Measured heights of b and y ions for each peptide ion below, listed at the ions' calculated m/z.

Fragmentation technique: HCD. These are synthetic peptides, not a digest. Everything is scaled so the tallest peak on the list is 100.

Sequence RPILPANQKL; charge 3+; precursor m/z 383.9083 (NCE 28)
132.102;8 [y1]  240.668;1 [b4 2+]  254.161;14 [b2]  260.197;10 [y2]  289.195;2 [b5 2+]  335.698;30 [y6 2+]
367.245;100 [b3]  388.255;3 [y3]  480.329;70 [b4]  502.298;13 [y4]  573.336;16 [y5]  648.419;2 [b6]
670.388;39 [y6]

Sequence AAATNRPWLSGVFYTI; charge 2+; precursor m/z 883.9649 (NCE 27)
132.102;2 [y1]  143.081;3 [b2]  214.119;2 [b3]  233.150;67 [y2]  315.166;2 [b4]  396.213;22 [y3]
543.281;7 [y4]  563.294;26 [b11 2+]  585.310;27 [b6]  612.828;61 [b12 2+]  686.362;43 [b13 2+]  767.894;19 [b14 2+]
786.403;4 [y7]  818.418;23 [b15 2+]  868.442;17 [b8]  981.526;37 [b9]  1068.558;18 [b10]  1125.580;23 [b11]
1182.619;3 [y10]  1224.648;100 [b12]  1371.717;66 [b13]  1534.780;24 [b14]

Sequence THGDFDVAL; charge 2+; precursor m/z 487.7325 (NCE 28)
132.102;72 [y1]  203.139;58 [y2]  239.114;11 [b2]  296.135;2 [b3]  302.207;2 [y3]  337.132;7 [b6 2+]
386.667;4 [b7 2+]  411.162;6 [b4]  558.231;6 [b5]  673.258;90 [b6]  772.326;100 [b7]  843.363;51 [b8]

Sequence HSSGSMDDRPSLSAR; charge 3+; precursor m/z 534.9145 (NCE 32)
175.119;7 [y1]  225.098;25 [b2]  294.116;1 [b6 2+]  312.130;1 [b3]  315.682;3 [y6 2+]  333.188;1 [y3]
369.152;1 [b4]  393.733;30 [y7 2+]  446.272;1 [y4]  451.246;76 [y8 2+]  456.184;1 [b5]  487.193;2 [b9 2+]
508.760;2 [y9 2+]  533.304;1 [y5]  574.280;1 [y10 2+]  587.224;1 [b6]  617.796;2 [y11 2+]  630.357;16 [y6]
646.307;11 [y12 2+]  679.294;1 [b13 2+]  689.823;57 [y13 2+]  702.251;13 [b7]  714.812;1 [b14 2+]  733.339;100 [y14 2+]
817.278;1 [b8]

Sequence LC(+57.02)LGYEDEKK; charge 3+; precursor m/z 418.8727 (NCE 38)
147.113;100 [y1]  274.122;48 [b2]  275.208;57 [y2]  404.250;21 [y3]  406.195;9 [y6 2+]  444.228;8 [b4]
519.277;40 [y4]  648.320;38 [y5]  811.383;19 [y6]  868.405;76 [y7]

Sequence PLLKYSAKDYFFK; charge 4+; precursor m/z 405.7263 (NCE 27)
147.113;58 [y1]  211.144;73 [b2]  294.181;26 [y2]  324.228;29 [b3]  339.531;25 [b9 3+]  441.250;39 [y3]
459.740;38 [y7 2+]  470.587;58 [y11 3+]  503.256;96 [y8 2+]  508.282;100 [y12 3+]  584.787;43 [y9 2+]  648.835;66 [y10 2+]
705.377;28 [y11 2+]  719.340;24 [y5]

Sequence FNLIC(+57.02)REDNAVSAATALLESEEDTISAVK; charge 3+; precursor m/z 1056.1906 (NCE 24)
147.113;30 [y1]  246.181;24 [y2]  317.218;16 [y3]  404.250;74 [y4]  517.334;14 [y5]  733.409;19 [y7]
831.899;15 [b15 2+]  862.452;44 [y8]  867.417;37 [b16 2+]  923.959;48 [b17 2+]  980.501;28 [b18 2+]  991.494;44 [y9]
1045.023;23 [b19 2+]  1078.526;100 [y10]  1088.539;18 [b20 2+]  1207.569;72 [y11]  1320.653;58 [y12]  1332.636;32 [b11]
1433.737;29 [y13]

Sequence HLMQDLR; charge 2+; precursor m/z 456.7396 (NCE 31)
175.119;14 [y1]  251.150;51 [b2]  288.203;100 [y2]  313.142;1 [b5 2+]  382.191;4 [b3]  388.210;1 [y6 2+]
403.230;3 [y3]  510.249;2 [b4]  531.289;7 [y4]  625.276;22 [b5]  662.329;68 [y5]  738.360;1 [b6]
775.413;44 [y6]

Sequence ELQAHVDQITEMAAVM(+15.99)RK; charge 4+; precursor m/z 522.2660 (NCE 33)
147.113;29 [y1]  243.134;17 [b2]  275.163;4 [y4 2+]  303.214;5 [y2]  310.681;18 [y5 2+]  346.200;27 [y6 2+]
411.720;54 [y7 2+]  450.249;27 [y3]  476.241;35 [y8 2+]  526.765;100 [y9 2+]  548.945;13 [y14 3+]  549.318;33 [y4]
572.624;14 [y15 3+]  583.307;22 [y10 2+]  615.310;5 [y16 3+]  620.355;73 [y5]  647.336;13 [y11 2+]  691.392;77 [y6]
704.850;12 [y12 2+]  754.384;13 [y13 2+]  822.432;47 [y7]  858.432;6 [y15 2+]  951.475;19 [y8]  1052.523;12 [y9]

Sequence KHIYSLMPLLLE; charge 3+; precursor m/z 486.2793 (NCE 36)
148.060;100 [y1]  261.145;31 [y2]  266.161;10 [b2]  379.245;7 [b3]  437.236;5 [b7 2+]  485.763;5 [b8 2+]
542.305;7 [b9 2+]  542.309;7 [b4]  629.341;10 [b5]  742.425;15 [b6]  873.465;47 [b7]  1083.602;21 [b9]